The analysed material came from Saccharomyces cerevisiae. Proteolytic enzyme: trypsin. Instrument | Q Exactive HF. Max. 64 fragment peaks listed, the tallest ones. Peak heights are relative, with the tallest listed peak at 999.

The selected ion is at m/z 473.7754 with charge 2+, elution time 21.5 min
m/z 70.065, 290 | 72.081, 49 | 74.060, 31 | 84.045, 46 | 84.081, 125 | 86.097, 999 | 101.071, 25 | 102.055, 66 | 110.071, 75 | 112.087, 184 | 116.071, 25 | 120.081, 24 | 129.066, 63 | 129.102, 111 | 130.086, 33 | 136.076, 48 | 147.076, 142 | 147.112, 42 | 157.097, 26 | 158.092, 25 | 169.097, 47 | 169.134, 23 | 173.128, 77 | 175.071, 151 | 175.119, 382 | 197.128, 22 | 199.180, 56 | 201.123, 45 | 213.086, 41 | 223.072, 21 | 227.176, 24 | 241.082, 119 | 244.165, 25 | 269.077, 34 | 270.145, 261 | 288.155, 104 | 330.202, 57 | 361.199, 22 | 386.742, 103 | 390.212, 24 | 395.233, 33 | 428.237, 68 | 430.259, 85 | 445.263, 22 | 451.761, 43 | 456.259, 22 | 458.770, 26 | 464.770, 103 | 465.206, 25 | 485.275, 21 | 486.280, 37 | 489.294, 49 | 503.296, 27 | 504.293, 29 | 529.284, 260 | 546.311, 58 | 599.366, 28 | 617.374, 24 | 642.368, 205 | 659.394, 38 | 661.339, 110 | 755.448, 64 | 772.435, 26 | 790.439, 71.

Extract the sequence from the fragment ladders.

The precursor m/z of 473.7754 at charge 2+ translates to a neutral mass of 945.536 Da.

y ladder from the C-terminus, baseline water + proton = 19.018:
y1 175.119: +156.101 = R
y3 445.263: +270.144 = a mass that would fit N + R
y4 546.311: +101.048 = T
y5 659.394: +113.083 = L/I
Last y -> MH+ (whole peptide): 287.15 = a mass that would fit M + R

The b series goes from the N-terminus, and its starting value is a proton (1.007):
b2 175.071: +174.064 = a mass that would fit A + C, or S + S
b3 288.155: +113.084 = L/I
b ion 772.435: +484.280 = a stretch that the mass alone does not identify
Remainder from the last b ion to MH+ minus water: 156.10 = R

The steps fix [gap 174.064]LLT[gap 270.144]R, where a mass stands for residues that they leave open. Each L may be isoleucine.

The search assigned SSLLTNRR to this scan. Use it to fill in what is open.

174.064 Da is SS, whose residues add up to 174.064.
270.144 Da is NR, whose residues add up to 270.144.
Whole peptide: calculated 945.536 Da, measured 945.536.

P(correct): 99%
Annotation: 175.119 [y(1)] | 445.263 [y(3)] | 546.311 [y(4)] | 659.394 [y(5)] | 330.202 [y(5)++] | 386.742 [y(6)++] | 430.259 [y(7)++] | 175.071 [b(2)] | 288.155 [b(3)] | 772.435 [b(7)] | 158.092 [y(1)-NH3] | 428.237 [y(3)-NH3] | 529.284 [y(4)-NH3] | 642.368 [y(5)-NH3] | 755.448 [y(6)-NH3] | 270.145 [b(3)-H2O] | 147.076 [a(2)] | 464.770 [p-H2O++] | 173.128 [internal SL-CO] | 199.180 [internal LL-CO] | 201.123 [internal SL] | 227.176 [internal LL] | 74.060 [immonium T] | 86.097 [immonium L/I] | 112.087 [immonium R-NH3]